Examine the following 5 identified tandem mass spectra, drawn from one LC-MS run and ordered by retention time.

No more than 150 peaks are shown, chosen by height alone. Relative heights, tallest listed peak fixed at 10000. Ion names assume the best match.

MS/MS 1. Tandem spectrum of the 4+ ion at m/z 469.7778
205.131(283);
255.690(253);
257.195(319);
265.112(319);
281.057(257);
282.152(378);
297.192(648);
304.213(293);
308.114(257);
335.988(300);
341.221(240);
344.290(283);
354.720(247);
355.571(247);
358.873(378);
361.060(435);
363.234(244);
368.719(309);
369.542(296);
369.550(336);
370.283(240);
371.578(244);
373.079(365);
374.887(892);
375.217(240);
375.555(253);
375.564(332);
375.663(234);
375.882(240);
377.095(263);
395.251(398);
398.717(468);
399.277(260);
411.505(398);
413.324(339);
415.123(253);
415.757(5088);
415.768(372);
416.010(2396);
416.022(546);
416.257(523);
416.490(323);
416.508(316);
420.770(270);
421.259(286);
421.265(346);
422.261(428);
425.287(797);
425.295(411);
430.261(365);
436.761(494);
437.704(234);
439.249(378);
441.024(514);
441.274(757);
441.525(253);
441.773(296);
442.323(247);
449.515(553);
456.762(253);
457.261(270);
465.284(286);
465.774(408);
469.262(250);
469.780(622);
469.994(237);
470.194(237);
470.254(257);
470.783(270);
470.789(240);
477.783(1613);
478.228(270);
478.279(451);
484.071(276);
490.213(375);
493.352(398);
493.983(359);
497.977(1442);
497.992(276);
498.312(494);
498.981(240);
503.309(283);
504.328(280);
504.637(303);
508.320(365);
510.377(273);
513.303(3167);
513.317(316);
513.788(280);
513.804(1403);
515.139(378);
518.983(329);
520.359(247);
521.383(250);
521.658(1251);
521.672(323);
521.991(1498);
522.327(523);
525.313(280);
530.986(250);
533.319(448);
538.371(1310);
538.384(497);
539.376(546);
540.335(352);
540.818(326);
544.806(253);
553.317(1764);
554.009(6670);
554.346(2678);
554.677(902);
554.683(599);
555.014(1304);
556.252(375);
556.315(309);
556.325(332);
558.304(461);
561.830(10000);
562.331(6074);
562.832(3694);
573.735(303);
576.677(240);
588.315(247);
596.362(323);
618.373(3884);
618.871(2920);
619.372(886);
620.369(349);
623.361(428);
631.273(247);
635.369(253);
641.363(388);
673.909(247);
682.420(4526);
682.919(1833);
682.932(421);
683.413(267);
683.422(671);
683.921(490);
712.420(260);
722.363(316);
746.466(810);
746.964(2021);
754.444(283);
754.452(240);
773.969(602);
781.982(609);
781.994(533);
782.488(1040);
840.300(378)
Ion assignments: y5+ 556.325; y6+ +R 712.420; y8++ +NK 477.783; y9++ +A 513.303; y10++ +P 561.830; y10+++ 374.887; y11++ +I 618.373; y12++ +K 682.420; y13++ +K 746.466; y13+++ 497.977; y14++ +A 781.982; y14+++ 521.658; y15+++ +P 554.009; y15++++ 415.757; y16++++ +T 441.024; b6+ 641.363; b7+ +I 754.444; y10-NH3++ 553.317; y12-NH3++ 673.909; b6-H2O+ 623.361; b7-H2O++ 368.719; prec-H2O++++ 465.284; prec++++ 469.780; int PAK 297.192; int KKI 370.283; int PAKK 425.287; int NKRV 498.312; int PAKKI 538.371; y15++++ isotope 416.010; y15++++ 2nd isotope 416.257; y15++++ 3rd isotope 416.508; y16++++ isotope 441.274; y16++++ 2nd isotope 441.525; y16++++ 3rd isotope 441.773; y9++ isotope 513.804; y14+++ isotope 521.991; y14+++ 2nd isotope 522.327; int PAKKI isotope 539.376; y15+++ isotope 554.346; y15+++ 2nd isotope 554.677; y15+++ 2nd isotope 554.683; y15+++ 3rd isotope 555.014; y10++ isotope 562.331; y10++ 2nd isotope 562.832; y11++ isotope 618.871; y11++ 2nd isotope 619.372; y12++ isotope 682.919; y12++ 2nd isotope 683.422; y12++ 3rd isotope 683.921; y14++ isotope 782.488
Likeliest peptide: DTPAKKIPANKRVQGPR
Certainty: confident
Elemental formula: C81H142N28O23 | Matched intensity: 70% | Protein: Periostin (Postn, Q62009) | Residues: 813-829

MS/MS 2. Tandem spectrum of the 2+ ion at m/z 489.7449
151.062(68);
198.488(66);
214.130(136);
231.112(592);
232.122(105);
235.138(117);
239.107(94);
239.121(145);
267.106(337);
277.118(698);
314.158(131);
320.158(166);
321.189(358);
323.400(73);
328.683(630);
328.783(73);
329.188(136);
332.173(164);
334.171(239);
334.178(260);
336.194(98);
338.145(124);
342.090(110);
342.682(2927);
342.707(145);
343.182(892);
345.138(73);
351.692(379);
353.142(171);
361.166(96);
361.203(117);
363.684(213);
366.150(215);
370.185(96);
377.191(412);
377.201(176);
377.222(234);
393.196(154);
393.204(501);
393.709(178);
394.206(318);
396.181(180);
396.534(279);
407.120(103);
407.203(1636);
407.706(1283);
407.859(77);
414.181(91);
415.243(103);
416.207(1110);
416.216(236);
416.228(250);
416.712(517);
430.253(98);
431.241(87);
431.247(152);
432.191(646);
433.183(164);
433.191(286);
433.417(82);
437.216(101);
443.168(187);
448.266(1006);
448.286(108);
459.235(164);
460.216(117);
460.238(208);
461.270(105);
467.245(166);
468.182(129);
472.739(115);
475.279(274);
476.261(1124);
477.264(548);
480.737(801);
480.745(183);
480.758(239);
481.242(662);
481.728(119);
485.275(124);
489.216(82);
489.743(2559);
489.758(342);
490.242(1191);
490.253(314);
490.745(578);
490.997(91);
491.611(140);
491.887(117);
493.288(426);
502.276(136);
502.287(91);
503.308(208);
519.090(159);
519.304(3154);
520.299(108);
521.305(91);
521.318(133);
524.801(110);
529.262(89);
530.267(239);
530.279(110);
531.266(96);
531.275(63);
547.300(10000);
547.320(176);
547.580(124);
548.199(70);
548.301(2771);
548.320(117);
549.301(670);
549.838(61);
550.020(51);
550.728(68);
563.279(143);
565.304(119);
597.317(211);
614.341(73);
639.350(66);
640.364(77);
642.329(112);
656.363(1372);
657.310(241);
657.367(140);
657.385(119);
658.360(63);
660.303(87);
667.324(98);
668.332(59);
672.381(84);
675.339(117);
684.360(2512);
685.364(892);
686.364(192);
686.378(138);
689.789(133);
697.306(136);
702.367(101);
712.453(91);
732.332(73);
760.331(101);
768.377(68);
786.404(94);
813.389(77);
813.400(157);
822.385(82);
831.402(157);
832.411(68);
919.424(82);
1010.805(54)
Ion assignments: y3+ +HEF 432.191; y7+ 822.385; b2+ +RG 214.130; b3+ +Y 377.191; b4+ +V 476.261; b5+ +A 547.300; b6+ +H 684.360; b6++ 342.682; b7+ +E 813.400; b7++ 407.203; y2-H2O+ 277.118; y3-H2O+ 414.181; b4-NH3+ 459.235; b5-NH3+ 530.267; b6-NH3+ 667.324; b6-NH3++ 334.171; a4+ 448.266; a5+ 519.304; a6+ 656.363; prec-H2O++ 480.737; prec++ 489.743; int GYV 320.158; int YVA 334.178; int AHE 338.145; int VAHE 437.216; b6++ isotope 343.182; b7++ isotope 407.706; y3+ isotope 433.191; b4+ isotope 477.264; prec-H2O++ isotope 481.242; prec++ isotope 490.242; prec++ 2nd isotope 490.745; b5-NH3+ isotope 531.266; b5-NH3+ isotope 531.275; a6+ isotope 657.367; b6-NH3+ isotope 668.332; b6+ isotope 685.364; b6+ 2nd isotope 686.364
Likeliest peptide: RGYVAHEF
Certainty: confident
Elemental formula: C45H63N13O12 | Matched intensity: 63% | Protein: Glycine dehydrogenase (decarboxylating), mitochondrial (Gldc, Q91W43) | Residues: 861-868

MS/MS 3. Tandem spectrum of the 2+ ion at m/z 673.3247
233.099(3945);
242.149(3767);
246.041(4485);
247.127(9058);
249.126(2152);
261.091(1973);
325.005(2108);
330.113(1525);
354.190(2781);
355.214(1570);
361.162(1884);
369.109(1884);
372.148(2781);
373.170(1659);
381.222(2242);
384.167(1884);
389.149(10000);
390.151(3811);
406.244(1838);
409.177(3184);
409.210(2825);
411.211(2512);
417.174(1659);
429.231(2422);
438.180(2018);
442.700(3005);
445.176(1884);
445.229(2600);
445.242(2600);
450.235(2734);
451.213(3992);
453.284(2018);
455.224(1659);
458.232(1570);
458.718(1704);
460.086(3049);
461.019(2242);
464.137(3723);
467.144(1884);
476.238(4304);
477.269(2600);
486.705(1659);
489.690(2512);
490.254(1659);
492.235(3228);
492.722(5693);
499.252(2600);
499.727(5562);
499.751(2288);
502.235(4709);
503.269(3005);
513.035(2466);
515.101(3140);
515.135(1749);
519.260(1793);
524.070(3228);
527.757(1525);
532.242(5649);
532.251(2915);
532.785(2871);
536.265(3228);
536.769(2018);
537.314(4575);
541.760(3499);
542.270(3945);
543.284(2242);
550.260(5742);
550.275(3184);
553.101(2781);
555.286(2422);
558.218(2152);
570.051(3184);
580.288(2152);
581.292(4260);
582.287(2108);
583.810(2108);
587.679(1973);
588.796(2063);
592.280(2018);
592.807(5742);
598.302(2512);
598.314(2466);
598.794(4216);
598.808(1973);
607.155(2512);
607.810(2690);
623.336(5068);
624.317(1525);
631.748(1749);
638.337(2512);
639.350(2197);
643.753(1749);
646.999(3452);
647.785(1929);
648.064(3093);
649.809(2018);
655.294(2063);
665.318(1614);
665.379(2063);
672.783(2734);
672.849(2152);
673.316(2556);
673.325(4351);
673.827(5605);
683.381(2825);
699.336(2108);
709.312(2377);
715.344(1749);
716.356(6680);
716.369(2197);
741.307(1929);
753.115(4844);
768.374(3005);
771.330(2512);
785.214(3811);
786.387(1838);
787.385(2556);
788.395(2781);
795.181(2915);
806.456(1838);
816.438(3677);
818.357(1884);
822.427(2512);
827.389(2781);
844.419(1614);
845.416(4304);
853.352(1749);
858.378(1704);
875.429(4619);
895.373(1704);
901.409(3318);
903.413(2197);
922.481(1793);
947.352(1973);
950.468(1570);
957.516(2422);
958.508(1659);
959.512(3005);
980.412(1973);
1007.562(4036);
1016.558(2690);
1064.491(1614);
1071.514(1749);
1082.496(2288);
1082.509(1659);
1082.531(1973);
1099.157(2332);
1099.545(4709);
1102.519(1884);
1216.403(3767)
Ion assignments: y2+ +LD 247.127; y4+ +PT 445.229; y6+ +RD 716.356; y7+ +Q 844.419; y8+ +L 957.516; y9++ +Q 543.284; y10++ +E 607.810; b2+ +ME 261.091; b3+ +Q 389.149; b4+ +L 502.235; b6+ +QR 786.387; b7+ +D 901.409; b7++ 451.213; b9++ +PT 550.260; y6-NH3+ 699.336; y7-NH3+ 827.389; y10-H2O++ 598.794; b6-H2O+ 768.374; b7-NH3++ 442.700; b9-NH3+ 1082.496; b9-NH3++ 541.760; b10-NH3++ 598.302; a2+ 233.099; prec++ 673.325; int EQLQ 499.252; b3+ isotope 390.151; b10-NH3++ isotope 598.808; prec++ isotope 673.827
Likeliest peptide: MEQLQRDPTLD
Certainty: confident
Elemental formula: C55H92N16O21S | Matched intensity: 25% | Protein: Cathepsin S (Ctss, O70370) | Residues: 23-33

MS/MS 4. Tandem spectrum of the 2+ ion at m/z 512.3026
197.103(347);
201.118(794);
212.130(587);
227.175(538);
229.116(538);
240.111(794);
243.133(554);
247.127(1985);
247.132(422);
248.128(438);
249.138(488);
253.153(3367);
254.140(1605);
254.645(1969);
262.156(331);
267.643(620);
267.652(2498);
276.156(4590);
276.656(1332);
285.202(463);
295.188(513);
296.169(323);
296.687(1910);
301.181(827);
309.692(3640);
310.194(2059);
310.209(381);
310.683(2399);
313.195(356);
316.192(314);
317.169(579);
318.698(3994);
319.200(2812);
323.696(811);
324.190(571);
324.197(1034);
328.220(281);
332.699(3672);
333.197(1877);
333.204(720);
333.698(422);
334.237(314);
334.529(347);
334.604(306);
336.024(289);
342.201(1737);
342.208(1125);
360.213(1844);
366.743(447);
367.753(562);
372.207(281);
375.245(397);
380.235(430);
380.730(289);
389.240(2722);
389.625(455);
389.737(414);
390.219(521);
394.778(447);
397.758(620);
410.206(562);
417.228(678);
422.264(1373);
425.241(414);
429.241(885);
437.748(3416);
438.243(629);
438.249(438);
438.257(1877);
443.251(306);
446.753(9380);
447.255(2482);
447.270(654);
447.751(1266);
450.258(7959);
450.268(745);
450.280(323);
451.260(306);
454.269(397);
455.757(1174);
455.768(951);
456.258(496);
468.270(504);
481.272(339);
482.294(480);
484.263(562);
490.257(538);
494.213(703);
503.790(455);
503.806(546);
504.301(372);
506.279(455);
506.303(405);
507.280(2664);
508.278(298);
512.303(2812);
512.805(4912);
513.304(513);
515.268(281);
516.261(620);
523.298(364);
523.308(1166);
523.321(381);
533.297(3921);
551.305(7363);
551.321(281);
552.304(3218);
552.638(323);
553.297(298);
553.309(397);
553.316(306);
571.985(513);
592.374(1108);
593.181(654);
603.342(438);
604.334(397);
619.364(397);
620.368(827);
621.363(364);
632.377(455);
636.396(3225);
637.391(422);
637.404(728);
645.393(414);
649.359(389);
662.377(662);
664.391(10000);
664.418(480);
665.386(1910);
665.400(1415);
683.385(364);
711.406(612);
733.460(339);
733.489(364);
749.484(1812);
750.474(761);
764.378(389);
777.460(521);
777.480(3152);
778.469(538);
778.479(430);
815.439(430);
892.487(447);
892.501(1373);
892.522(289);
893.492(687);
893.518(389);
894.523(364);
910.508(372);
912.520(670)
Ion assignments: y2+ +DL 247.127; y3+ +L 360.213; y6+ +HTL 711.406; b3+ +RGV 313.195; b4+ +H 450.258; b5+ +T 551.305; b5++ 276.156; b6+ +L 664.391; b6++ 332.699; b7+ +L 777.480; b7++ 389.240; b8+ +D 892.501; b8++ 446.753; y2-H2O+ 229.116; y3-H2O+ 342.201; y8-H2O++ 425.241; b2-NH3+ 197.103; b3-H2O+ 295.188; b3-NH3+ 296.169; b5-H2O+ 533.297; b5-NH3++ 267.643; b6-H2O++ 323.696; b6-NH3++ 324.190; b7-H2O++ 380.235; b7-NH3++ 380.730; b8-H2O++ 437.748; b8-NH3++ 438.243; a3+ 285.202; a4+ 422.264; a5+ 523.308; a6+ 636.396; prec-NH3++ 503.790; prec++ 512.303; int LL 227.175; int TLLD 443.251; y2+ isotope 248.128; b5++ isotope 276.656; b6++ isotope 333.204; b8-H2O++ isotope 438.249; b8++ isotope 447.255; b4+ isotope 451.260; b5+ isotope 552.304; b5+ 2nd isotope 553.309; a6+ isotope 637.404; b6+ isotope 665.400; b7+ isotope 778.479
Likeliest peptide: RGVHTLLDL
Certainty: confident
Elemental formula: C45H78N14O13 | Matched intensity: 51% | Protein: Exosome complex component RRP41 (Exosc4, Q921I9) | Residues: 222-230

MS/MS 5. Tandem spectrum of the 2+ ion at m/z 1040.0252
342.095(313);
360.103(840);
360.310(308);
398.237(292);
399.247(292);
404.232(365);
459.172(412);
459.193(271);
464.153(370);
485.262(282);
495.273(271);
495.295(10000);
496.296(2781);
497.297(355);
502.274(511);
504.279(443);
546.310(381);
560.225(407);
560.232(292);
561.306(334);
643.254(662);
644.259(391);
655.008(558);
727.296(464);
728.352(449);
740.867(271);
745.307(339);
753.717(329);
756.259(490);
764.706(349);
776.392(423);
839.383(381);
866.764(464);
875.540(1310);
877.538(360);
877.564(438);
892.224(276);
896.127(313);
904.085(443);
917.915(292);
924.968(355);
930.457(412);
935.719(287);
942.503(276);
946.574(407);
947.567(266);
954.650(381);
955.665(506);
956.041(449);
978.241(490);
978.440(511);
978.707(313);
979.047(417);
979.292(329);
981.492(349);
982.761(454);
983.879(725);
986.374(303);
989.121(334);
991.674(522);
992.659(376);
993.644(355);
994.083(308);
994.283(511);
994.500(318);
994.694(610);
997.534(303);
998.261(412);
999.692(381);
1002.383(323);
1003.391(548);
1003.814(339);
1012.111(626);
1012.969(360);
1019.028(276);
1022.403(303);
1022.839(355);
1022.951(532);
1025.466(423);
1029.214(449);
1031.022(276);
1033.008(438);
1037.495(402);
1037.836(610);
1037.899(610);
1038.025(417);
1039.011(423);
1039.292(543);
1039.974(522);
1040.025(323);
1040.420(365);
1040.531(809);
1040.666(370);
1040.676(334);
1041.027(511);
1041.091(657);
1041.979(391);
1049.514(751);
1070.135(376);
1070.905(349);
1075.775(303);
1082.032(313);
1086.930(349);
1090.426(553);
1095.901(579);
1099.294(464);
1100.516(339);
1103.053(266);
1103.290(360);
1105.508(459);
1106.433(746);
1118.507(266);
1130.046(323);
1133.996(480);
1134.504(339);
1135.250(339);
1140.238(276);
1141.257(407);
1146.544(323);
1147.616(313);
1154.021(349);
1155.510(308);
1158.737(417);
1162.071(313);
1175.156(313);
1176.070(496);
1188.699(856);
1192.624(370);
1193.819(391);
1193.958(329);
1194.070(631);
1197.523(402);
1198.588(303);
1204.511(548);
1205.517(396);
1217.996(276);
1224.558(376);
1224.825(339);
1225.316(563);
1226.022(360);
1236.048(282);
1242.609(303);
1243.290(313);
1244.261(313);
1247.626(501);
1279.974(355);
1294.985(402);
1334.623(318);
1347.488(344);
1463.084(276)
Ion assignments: y4+ 398.237; y5+ +P 495.295; y9+ 875.540; y10+ +A 946.574; y12+ +EL 1188.699; b3+ +EDD 360.103; b4+ +V 459.172; b5+ +T 560.225; b11+ 1204.511; b3-H2O+ 342.095; b6-H2O+ 643.254; b9-H2O+ 1002.383; prec-H2O++ 1031.022; prec++ 1040.025; y5+ isotope 496.296; y5+ 2nd isotope 497.297; b6-H2O+ isotope 644.259; b11+ isotope 1205.517
Likeliest peptide: EDDVTTTEELAPALVPPPKG
Certainty: probable
Elemental formula: C91H147N21O34 | Matched intensity: 28%

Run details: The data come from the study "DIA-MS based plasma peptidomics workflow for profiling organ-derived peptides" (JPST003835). Sample origin: Mus musculus. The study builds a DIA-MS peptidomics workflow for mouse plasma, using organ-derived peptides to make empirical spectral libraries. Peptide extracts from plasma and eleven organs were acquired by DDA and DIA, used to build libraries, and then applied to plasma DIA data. Conditions of this sample: material: plasma; extract: endogenous peptide extract. The peptides were analyzed without enzymatic digestion. Acquired on timsTOF HT.